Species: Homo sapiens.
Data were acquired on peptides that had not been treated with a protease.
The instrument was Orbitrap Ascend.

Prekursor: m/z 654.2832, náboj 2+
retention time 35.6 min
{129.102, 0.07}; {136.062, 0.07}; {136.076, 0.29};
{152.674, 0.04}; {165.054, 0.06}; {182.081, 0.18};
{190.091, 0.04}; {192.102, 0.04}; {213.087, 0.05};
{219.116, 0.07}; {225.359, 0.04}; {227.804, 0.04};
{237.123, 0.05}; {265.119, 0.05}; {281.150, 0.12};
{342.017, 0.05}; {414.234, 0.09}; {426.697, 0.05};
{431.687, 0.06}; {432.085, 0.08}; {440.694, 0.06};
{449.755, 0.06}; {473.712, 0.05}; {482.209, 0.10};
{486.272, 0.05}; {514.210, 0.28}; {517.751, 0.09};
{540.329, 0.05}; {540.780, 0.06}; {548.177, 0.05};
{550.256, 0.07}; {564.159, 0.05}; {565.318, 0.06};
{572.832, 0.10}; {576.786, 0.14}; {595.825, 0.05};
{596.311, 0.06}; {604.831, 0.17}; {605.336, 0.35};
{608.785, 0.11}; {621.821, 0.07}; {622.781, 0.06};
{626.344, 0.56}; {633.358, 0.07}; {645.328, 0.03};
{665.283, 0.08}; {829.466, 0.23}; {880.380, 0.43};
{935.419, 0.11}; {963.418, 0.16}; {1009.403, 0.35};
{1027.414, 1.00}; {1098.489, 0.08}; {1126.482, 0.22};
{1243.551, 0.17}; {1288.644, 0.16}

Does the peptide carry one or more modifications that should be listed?
Yes. To report: oxidation on M9.

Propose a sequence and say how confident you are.
YTERDGSAM[Oxidation]VY
Conf.: very high, 99%
Lower-ranked matches: none found

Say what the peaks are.
b9 at 1027.414 | b8 at 880.380 | b9-H2O at 1009.403 | immonium Y at 136.076 | b9++ at 514.210 | b10 at 1126.482 | y1 at 182.081 | b9-CH4SO at 963.418 | y2 at 281.150 | a10 at 1098.489 | b5 at 665.283 | b4 at 550.256 | b8-H2O++ at 431.687 | b8++ at 440.694 | b2 at 265.119 | a2 at 237.123